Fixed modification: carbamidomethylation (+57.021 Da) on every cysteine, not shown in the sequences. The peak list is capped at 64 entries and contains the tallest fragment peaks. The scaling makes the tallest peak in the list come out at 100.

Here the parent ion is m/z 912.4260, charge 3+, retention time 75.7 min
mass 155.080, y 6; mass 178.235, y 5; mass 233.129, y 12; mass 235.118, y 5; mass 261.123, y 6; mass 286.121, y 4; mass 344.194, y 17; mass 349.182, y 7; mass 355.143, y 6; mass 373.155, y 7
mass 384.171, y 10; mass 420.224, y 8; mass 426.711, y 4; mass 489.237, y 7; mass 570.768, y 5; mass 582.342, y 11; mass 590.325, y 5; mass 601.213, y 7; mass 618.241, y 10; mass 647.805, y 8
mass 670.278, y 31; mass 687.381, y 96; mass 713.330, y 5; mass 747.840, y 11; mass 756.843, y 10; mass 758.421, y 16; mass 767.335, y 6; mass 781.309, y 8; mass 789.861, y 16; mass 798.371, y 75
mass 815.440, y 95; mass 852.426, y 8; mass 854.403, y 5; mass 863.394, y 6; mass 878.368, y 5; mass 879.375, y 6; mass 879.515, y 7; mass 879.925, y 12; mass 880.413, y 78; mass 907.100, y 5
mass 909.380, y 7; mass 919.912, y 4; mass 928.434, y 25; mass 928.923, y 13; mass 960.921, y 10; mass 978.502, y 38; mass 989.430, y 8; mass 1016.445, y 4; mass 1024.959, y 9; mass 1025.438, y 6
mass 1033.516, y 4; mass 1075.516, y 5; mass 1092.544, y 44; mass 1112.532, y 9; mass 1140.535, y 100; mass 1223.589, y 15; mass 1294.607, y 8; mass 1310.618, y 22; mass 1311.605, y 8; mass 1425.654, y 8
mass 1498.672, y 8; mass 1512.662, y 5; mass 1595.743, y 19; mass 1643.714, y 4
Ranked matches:
1. PHFCQPLPYPGMSMNYGAPGLASSR (confidence 0.99)
Calculated monoisotopic mass: 2734.2454 Da; Mass error: +3.9 ppm; Share of listed intensity explained: 90%; Backbone bonds with an ion: 18 of 24; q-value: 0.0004
Peak assignments: 349.182 y3, 420.224 y4, 590.325 y6, 687.381 y7, 344.194 y7^2, 758.421 y8, 815.440 y9, 978.502 y10, 1092.544 y11, 1223.589 y12, 1310.618 y13, 1498.672 y15, 1595.743 y16, 798.371 y16^2, 928.434 y18^2, 1033.516 y20^2, 235.118 b2, 670.278 b5, 767.335 b6, 384.171 b6^2, 880.413 b7, 489.237 b8^2, 1140.535 b9, 570.768 b9^2, 1294.607 b11, 647.805 b11^2, 1425.654 b12, 713.330 b12^2, 1512.662 b13, 756.843 b13^2, 1643.714 b14, 879.375 b15^2, 960.921 b16^2, 989.430 b17^2, 1024.959 b18^2, 1075.516 y11-17, 789.861 y16-17^2, 919.912 y18-17^2, 863.394 b7-17, 747.840 b13-18^2, 1016.445 b18-17^2, 852.426 a7, 1112.532 a9, 155.080 int. PG, 233.129 int. PY-28, 261.123 int. PY, 286.121 int. PGM, 373.155 int. PGMS, 618.241 int. PGMSMN

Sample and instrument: enzyme=trypsin. Instrument: Orbitrap Fusion Lumos (fragmentation by HCD).